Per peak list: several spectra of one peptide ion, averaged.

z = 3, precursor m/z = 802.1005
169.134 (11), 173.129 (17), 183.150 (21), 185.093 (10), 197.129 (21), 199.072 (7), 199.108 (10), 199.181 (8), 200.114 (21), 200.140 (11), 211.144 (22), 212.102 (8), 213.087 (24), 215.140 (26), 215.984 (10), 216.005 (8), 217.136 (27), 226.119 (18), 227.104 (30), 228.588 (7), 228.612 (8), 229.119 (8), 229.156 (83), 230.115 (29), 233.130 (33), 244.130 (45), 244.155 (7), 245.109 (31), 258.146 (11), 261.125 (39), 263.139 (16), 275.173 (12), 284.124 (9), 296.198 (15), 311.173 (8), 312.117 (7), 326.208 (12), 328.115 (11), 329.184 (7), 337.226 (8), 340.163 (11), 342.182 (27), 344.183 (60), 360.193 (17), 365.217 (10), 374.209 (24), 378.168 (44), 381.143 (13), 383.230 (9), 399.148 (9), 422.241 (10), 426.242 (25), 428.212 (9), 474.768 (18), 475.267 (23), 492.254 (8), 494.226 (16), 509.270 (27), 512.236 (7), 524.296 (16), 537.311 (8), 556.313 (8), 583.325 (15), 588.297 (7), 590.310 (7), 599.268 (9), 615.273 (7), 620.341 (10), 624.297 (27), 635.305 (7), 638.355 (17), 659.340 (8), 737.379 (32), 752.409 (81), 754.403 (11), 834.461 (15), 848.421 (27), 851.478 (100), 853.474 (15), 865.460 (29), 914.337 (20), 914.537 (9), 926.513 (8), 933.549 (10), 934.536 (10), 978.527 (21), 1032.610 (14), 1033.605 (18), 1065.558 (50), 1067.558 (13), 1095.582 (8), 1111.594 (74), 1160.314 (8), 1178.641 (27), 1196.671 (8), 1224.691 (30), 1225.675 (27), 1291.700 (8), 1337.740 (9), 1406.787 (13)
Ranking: {"RPQVLDVPY(+44.99)LLSIQLDSFQK": "confident, 99%"}
Calculated monoisotopic mass: 2403.2798 Da
Explained intensity: 14%
Source protein: DNA-directed RNA polymerase subunit beta (rpoB, P0A8V2)
Position in protein: 18-37
Order not shown by the fragments: R1-Y9, I13-Q14, Q19-K20
Interpreted peaks: 258.146 y2-NH3+, 275.173 y2+, 360.193 y6-H2O++, 422.241 y3+, 492.254 y4-NH3+, 509.270 y4+, 624.297 y5+, 737.379 y6+, 834.461 b14++, 978.527 y8+, 1065.558 y9+, 1067.558 y18-NH3++, 1178.641 y10+, 1291.700 y11+

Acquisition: The sample under study is from Escherichia coli. Dissociation method: HCD.